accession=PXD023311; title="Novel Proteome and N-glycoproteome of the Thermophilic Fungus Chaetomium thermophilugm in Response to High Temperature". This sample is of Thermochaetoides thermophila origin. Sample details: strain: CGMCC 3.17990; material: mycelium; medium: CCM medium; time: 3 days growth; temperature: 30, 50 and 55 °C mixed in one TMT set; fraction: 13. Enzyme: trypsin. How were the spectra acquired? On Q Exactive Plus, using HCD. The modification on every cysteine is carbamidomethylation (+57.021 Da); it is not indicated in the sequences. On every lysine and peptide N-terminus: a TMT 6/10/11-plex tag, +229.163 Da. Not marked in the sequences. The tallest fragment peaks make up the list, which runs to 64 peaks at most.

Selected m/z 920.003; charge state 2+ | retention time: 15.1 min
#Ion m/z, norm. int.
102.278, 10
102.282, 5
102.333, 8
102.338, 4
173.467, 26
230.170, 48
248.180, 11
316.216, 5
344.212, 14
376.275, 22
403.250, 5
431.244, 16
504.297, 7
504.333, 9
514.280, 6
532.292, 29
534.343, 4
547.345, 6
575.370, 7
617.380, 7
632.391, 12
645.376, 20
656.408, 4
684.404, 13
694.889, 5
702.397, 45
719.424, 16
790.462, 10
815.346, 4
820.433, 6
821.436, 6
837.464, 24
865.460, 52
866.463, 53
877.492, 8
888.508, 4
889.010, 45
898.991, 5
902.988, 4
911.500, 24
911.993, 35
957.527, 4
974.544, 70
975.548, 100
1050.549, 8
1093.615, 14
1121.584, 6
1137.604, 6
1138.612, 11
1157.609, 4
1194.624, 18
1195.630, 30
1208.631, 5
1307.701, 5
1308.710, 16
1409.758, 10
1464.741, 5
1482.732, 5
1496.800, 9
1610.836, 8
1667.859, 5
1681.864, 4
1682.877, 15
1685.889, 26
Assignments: {"tag ion": 230.170, "a1": 316.216, "b1": 344.212, "y1": 376.275, "a2": 403.250, "b2": 431.244, "a3": 504.297, "y2": 504.333, "b3-H2O": 514.280, "b3": 532.292, "y3": 575.370, "a4": 617.380, "y4": 632.391, "b4": 645.376, "b5": 702.397, "y5": 719.424, "y6": 790.462, "a6": 837.464, "b6": 865.460, "b6 M+1": 866.463, "y7": 877.492, "y8": 974.544, "y9": 1137.604, "y10": 1194.624, "y11": 1307.701}
Candidates, best first: {"NSTLGYPSASGAQK": "99%"}
Mods: only the fixed ones | Elemental formula: C74[13C]8H133N19[15N]2O26 | Intensity explained: 50% | Precursor neutral mass: 1837.991 Da | Order not shown by the fragments: none